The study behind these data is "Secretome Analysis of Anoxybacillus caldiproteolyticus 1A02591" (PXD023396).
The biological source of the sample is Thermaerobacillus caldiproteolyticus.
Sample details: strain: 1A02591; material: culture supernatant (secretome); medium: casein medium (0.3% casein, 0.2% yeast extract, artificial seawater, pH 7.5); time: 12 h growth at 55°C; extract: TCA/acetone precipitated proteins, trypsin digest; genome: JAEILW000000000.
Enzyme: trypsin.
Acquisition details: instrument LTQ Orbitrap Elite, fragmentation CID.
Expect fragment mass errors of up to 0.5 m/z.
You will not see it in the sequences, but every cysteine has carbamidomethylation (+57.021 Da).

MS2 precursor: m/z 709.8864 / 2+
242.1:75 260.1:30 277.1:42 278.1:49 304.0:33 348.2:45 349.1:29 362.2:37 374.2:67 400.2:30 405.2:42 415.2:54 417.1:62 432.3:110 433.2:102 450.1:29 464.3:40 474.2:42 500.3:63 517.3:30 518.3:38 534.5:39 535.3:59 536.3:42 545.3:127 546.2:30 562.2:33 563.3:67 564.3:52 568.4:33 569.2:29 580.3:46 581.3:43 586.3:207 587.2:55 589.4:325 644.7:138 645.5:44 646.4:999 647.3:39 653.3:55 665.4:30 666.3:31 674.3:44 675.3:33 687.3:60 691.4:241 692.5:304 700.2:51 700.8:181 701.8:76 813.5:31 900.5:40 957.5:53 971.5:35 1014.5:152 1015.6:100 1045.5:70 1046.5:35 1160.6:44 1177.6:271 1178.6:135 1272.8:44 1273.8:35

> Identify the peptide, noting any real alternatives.
IQYGGSVKPDNIK
Estimated probability: 99%

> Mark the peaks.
[(260.1, "y2"), (374.2, "y3"), (586.3, "y5"), (813.5, "y7"), (900.5, "y8"), (957.5, "y9"), (1014.5, "y10"), (1177.6, "y11"), (589.4, "y11++"), (653.3, "y12++"), (242.1, "b2"), (405.2, "b3"), (1045.5, "b10"), (1160.6, "y11-NH3"), (687.3, "b7-H2O"), (700.8, "prec-H2O++"), (587.2, "y5 isotope"), (1015.6, "y10 isotope"), (1046.5, "b10 isotope"), (1178.6, "y11 isotope")]